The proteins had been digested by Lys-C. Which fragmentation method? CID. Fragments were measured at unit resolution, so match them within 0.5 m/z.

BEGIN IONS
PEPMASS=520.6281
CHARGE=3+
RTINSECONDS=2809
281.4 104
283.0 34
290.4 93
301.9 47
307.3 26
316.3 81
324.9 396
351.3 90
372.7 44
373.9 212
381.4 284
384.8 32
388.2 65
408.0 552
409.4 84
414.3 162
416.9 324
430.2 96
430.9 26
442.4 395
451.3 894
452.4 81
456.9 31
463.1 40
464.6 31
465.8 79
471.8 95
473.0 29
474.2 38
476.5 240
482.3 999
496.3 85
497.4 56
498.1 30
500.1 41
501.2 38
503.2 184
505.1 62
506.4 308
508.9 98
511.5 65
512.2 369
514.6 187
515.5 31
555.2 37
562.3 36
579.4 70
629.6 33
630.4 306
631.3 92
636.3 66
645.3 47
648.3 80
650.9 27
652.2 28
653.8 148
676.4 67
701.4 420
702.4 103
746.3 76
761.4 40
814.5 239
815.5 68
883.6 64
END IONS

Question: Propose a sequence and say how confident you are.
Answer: [TMTpro]-PLDAIS[Phospho]QK[TMTpro]
Assignment confidence: 0.99
Other contenders: none in contention

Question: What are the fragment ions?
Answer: [(482.3, "b6-H2O++"), (451.3, "y1"), (408.0, "b5++"), (701.4, "b4"), (324.9, "y3-H3PO4++"), (442.4, "b6-H3PO4++"), (416.9, "y5-H3PO4++"), (506.4, "b7-H3PO4++"), (630.4, "b3"), (381.4, "y4-H3PO4++"), (814.5, "b5"), (373.9, "y3++"), (702.4, "b4 M+1"), (430.2, "y4++"), (290.4, "y2++"), (631.3, "b3 M+1"), (351.3, "b4++"), (452.4, "y1 M+1"), (648.3, "y3-H3PO4"), (465.8, "y5++"), (746.3, "y3"), (579.4, "y2"), (815.5, "b5 M+1"), (761.4, "y4-H3PO4"), (474.2, "y6-H3PO4++")]

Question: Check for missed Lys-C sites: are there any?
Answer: None present.

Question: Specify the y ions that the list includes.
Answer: y1, y2, y3, y4 and y5.